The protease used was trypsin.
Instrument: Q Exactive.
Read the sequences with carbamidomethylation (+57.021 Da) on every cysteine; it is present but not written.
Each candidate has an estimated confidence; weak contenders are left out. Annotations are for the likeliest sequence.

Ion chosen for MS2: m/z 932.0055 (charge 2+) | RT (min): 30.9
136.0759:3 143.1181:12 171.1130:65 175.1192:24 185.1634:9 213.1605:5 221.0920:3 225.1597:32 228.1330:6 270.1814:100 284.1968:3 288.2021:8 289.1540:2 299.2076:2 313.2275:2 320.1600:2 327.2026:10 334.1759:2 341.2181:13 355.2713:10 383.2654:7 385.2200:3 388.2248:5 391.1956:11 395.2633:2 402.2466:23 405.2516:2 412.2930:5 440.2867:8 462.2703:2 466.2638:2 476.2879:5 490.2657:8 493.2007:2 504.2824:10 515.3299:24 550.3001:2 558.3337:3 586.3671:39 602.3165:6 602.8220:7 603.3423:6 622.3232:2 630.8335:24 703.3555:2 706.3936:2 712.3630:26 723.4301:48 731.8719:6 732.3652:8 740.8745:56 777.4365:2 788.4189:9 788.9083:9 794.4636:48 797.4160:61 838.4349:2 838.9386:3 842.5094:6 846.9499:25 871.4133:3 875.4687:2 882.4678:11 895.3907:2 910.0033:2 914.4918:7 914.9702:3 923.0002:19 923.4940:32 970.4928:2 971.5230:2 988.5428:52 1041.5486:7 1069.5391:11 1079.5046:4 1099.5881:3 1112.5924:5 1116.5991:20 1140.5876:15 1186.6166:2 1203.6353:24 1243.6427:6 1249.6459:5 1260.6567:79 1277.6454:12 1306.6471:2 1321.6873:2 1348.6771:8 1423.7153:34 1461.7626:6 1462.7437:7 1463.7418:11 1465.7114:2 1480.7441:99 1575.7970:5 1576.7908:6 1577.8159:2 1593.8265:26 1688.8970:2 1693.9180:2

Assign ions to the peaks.
ion	m/z
immonium Y	136.0759
a2	143.1181
b2	171.1130
y1	175.1192
internal VI-CO	185.1634
internal VI	213.1605
internal GY	221.0920
internal LN	228.1330
b3	270.1814
internal AVI	284.1968
y2	288.2021
internal IGY	334.1759
internal LNL	341.2181
a4	355.2713
b4	383.2654
y3-NH3	385.2200
internal IGYG	391.1956
y3	402.2466
a5	412.2930
b5	440.2867
y4	515.3299
y5	586.3671
y11++	602.3165
y11++ iso1	602.8220
y12-NH3++	622.3232
y12++	630.8335
y13-H2O++	703.3555
y6-NH3	706.3936
y13++	712.3630
y6	723.4301
y14-H2O++	731.8719
y14-NH3++	732.3652
y14++	740.8745
y7-NH3	777.4365
y15-NH3++	788.9083
y7	794.4636
y15++	797.4160
y16-NH3++	838.4349
y16-NH3++ iso1	838.9386
y16++	846.9499
b9	875.4687
y17++	882.4678
y8-NH3	914.4918
precursor-H2O++	923.0002
precursor-NH3++	923.4940
y9-NH3	971.5230
y9	988.5428
a11	1041.5486
b11	1069.5391
a12	1112.5924
y10	1116.5991
b12	1140.5876
y11-NH3	1186.6166
y11	1203.6353
a13	1249.6459
y12	1260.6567
b13	1277.6454
b14	1348.6771
y13	1423.7153
b15	1461.7626
y14-H2O	1462.7437
y14-H2O iso1	1463.7418
y14	1480.7441
b16	1575.7970
y15-NH3	1576.7908
y15	1593.8265
b17	1688.8970

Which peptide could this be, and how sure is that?
VAVIGYGSQGHAHALNLR 0.99

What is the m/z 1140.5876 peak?
m/z: 1140.5876 | Ion: b12 | Description: the first 12 residues (VAVIGYGSQGHA), charge 1+

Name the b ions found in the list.
b2, b3, b4, b5, b9, b11, b12, b13, b14, b15, b16 and b17.

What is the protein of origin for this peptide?
Ketol-acid reductoisomerase (NADP(+)) (ilvC, Q0RDI8), residues 20 to 37.